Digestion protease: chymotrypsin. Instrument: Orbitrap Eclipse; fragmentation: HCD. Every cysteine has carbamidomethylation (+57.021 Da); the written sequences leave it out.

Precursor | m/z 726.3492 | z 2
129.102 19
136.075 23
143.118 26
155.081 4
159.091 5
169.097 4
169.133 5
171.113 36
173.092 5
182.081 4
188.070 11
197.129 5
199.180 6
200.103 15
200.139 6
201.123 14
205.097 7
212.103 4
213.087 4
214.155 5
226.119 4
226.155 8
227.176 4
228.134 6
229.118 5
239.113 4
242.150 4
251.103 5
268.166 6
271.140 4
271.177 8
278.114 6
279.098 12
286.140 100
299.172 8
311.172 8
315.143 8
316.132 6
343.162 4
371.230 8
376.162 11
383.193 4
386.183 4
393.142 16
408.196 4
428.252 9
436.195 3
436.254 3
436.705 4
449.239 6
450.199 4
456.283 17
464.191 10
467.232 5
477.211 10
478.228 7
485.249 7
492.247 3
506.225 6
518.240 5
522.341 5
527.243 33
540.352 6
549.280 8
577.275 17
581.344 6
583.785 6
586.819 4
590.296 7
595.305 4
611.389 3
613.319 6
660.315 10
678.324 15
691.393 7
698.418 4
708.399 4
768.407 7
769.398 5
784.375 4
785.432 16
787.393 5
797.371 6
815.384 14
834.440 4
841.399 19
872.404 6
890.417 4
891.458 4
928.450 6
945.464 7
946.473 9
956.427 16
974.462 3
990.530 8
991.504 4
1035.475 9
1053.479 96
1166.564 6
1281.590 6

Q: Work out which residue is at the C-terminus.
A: Tyrosine, Y.

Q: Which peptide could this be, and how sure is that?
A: GLDLPDGGHLTHGY
Probability correct: 99%

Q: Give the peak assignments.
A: 182.081 = y1 | 376.162 = y3 | 477.211 = y4 | 590.296 = y5 | 784.375 = y7 | 841.399 = y8 | 956.427 = y9 | 1053.479 = y10 | 527.243 = y10(2+) | 1166.564 = y11 | 583.785 = y11(2+) | 1281.590 = y12 | 171.113 = b2 | 286.140 = b3 | 1035.475 = y10-18 | 518.240 = y10-18(2+) | 143.118 = a2 | 201.123 = internal-LD-28 | 213.087 = internal-PD | 229.118 = internal-LD | 239.113 = internal-TH | 383.193 = internal-LPDG | 464.191 = internal-PDGGH | 577.275 = internal-PDGGHL | 136.075 = imm(Y)